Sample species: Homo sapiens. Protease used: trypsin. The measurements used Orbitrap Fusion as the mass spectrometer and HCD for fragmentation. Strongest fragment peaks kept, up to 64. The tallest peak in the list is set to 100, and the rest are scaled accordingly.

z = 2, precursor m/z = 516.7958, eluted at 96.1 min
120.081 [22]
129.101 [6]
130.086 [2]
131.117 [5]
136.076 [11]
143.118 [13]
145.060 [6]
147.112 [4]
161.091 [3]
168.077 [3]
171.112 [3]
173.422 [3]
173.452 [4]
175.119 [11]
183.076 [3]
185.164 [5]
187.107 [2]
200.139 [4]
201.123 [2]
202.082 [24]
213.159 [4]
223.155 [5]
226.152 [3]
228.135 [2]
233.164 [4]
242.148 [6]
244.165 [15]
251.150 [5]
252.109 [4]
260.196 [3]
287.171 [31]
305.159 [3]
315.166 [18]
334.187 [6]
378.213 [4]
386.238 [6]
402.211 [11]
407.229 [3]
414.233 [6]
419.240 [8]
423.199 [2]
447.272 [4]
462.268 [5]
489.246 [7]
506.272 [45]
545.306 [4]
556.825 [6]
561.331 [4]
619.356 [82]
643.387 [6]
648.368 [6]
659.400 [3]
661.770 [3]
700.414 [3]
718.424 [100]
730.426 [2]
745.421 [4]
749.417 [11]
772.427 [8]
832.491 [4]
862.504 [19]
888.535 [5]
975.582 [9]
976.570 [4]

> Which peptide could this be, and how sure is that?
SGGIVISPFR
Confidence: very high
Other candidates: none found

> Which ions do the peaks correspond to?
y1 at 175.119 | y3 at 419.240 | y4 at 506.272 | y5 at 619.356 | y6 at 718.424 | y8 at 888.535 | b2 at 145.060 | b3 at 202.082 | b4 at 315.166 | b5 at 414.233 | y2-NH3 at 305.159 | y3-NH3 at 402.211 | y4-NH3 at 489.246 | y6-H2O at 700.414 | a4 at 287.171 | a5 at 386.238 | internal GI-CO at 143.118 | internal GI at 171.112 | internal IV-CO at 185.164 | internal IS at 201.123 | internal IV at 213.159 | internal GGI at 228.135 | Imm-F at 120.081

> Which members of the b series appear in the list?
b2, b3, b4 and b5.

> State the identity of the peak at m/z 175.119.
m/z 175.119, ion y1, the last residue (R), charge 1+.